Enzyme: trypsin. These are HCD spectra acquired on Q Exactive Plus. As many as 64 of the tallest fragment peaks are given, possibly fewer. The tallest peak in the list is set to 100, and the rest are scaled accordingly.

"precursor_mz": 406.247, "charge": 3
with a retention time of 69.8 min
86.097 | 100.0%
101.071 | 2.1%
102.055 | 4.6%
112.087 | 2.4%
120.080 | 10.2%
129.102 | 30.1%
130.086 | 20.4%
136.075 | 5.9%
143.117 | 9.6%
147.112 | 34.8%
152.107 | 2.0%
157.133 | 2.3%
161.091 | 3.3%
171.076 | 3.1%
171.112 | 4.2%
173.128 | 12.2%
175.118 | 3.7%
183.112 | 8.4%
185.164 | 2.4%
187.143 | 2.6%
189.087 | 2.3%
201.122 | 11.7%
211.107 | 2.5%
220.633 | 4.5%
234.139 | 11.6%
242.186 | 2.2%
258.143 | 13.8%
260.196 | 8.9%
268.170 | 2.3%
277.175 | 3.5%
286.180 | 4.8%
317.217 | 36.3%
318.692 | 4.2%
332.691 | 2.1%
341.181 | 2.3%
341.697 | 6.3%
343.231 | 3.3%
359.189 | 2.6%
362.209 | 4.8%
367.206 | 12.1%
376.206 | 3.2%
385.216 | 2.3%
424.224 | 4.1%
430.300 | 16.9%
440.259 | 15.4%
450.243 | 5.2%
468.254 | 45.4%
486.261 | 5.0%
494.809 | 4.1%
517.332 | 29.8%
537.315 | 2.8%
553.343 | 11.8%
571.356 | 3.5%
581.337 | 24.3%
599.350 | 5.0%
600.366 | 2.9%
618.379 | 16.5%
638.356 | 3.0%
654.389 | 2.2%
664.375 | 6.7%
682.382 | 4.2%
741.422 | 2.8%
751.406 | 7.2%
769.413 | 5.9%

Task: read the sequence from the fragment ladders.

The precursor ion (m/z 406.247, charge 3+) has a neutral mass of 1215.719 Da.

y series, reading in from the C-terminus, initial value water plus a proton (19.018):
y1 147.112: +128.094 = K
y2 260.196: +113.084 = L/I
y3 317.217: +57.021 = G
y4 430.300: +113.083 = L/I
y5 517.332: +87.032 = S
y6 618.379: +101.047 = T
What remains between the final y ion and the whole peptide (MH+)? 598.35 = residues left unassigned

b ladder as read from the N-terminus, with a proton (1.007) as the base:
b ion 385.216: +384.209 = residues left unassigned
b ion 486.261: +101.045 = T
b ion 599.350: +113.089 = L/I

Partial sequence: [384.209]TLTSLGLK. Each L may be isoleucine.

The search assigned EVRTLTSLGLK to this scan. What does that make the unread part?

384.209 Da is EVR, whose residues add up to 384.212.
Its calculated mass is 1215.719 Da, and the precursor gives 1215.719.

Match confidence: 99%
Explained peaks: 147.112 y1 | 260.196 y2 | 317.217 y3 | 430.300 y4 | 517.332 y5 | 618.379 y6 | 494.809 y9^2+ | 385.216 b3 | 486.261 b4 | 599.350 b5 | 129.102 y1-H2O | 130.086 y1-NH3 | 242.186 y2-H2O | 600.366 y6-H2O | 211.107 b2-H2O | 367.206 b3-H2O | 468.254 b4-H2O | 581.337 b5-H2O | 682.382 b6-H2O | 341.697 b6-H2O^2+ | 769.413 b7-H2O | 102.055 a1 | 201.122 a2 | 571.356 a5 | 143.117 internal-LG-CO | 161.091 internal-TS-CO | 171.076 internal-TS-H2O | 171.112 internal-LG | 189.087 internal-TS | 258.143 internal-SLG | 359.189 internal-TSLG | 86.097 immonium L/I | 112.087 immonium R-NH3